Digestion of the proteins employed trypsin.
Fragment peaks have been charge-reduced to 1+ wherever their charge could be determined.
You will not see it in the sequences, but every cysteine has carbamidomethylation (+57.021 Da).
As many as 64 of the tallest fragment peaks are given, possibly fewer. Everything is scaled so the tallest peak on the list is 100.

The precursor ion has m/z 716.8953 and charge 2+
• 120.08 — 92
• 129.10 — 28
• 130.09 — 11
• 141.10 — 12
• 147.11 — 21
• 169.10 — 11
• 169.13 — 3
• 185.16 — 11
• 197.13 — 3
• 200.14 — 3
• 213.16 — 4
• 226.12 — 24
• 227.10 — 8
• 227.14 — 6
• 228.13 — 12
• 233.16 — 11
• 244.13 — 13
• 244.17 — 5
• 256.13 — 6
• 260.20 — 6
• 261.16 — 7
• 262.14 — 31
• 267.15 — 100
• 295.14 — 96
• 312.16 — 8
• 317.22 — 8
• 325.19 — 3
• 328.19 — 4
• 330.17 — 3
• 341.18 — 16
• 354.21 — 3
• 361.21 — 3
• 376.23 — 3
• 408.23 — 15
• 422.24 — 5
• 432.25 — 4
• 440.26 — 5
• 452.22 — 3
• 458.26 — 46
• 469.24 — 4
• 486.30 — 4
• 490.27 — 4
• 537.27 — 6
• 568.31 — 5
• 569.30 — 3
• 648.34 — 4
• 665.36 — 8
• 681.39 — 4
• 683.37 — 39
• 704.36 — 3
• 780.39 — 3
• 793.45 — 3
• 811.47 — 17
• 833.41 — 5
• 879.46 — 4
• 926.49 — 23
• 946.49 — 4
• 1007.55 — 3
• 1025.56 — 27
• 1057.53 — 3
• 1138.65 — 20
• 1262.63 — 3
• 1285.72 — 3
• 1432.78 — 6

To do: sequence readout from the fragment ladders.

The precursor appears at m/z 716.8953 with charge 2+; its neutral mass is 1431.776 Da.

Beginning at water plus a proton (19.018), read the y ions from the C-terminus:
y1 147.11: +128.09 = K
y2 262.14: +115.03 = D
y3 361.21: +99.07 = V
y4 458.26: +97.05 = P
y6 683.37: +225.11 = a gap that fits P + Q (order open)
y7 811.47: +128.10 = K
y8 926.49: +115.02 = D
y9 1025.56: +99.07 = V
y10 1138.65: +113.09 = L/I
y11 1285.72: +147.07 = F
Step from the final y ion to the whole peptide (MH+): 147.06 = F

b series, N-terminal end first, starting from the mass of a proton (1.007):
b2 295.14: +294.13 = a gap consistent with F + F
b3 408.23: +113.09 = L/I

From these steps alone: FFLVDK[gap 225.11]PVDK. Leu and Ile weigh the same, so both are written L.

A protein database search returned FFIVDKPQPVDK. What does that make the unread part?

Gap 225.11 -> PQ (225.111)
Peptide mass: 1431.776 Da (calculated).

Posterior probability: 99%
Fragment annotation: 267.15 is a2; 295.14 is b2; 120.08 is Imm-F; 458.26 is y4; 683.37 is y6; 262.14 is y2; 129.10 is y1-H2O; 1025.56 is y9; 226.12 is int. PQ; 926.49 is y8; 147.11 is y1; 1138.65 is y10; 811.47 is y7; 341.18 is int. DKP; 408.23 is b3; 244.13 is y2-H2O; 130.09 is y1-NH3; 185.16 is int. IV-CO; 233.16 is int. FI-CO; 312.16 is int. PVD; 665.36 is y6-H2O; 261.16 is int. FI; 1432.78 is precursor; 537.27 is int. PQPVD; 568.31 is y5-H2O; 422.24 is int. PQPV; 328.19 is int. IVD; 213.16 is int. IV; 469.24 is int. DKPQ; 169.13 is int. PV-CO; 569.30 is y5-NH3; 1285.72 is y11; 354.21 is int. KPQ; 197.13 is int. PV; 1007.55 is y9-H2O; 325.19 is int. QPV; 793.45 is y7-H2O; 361.21 is y3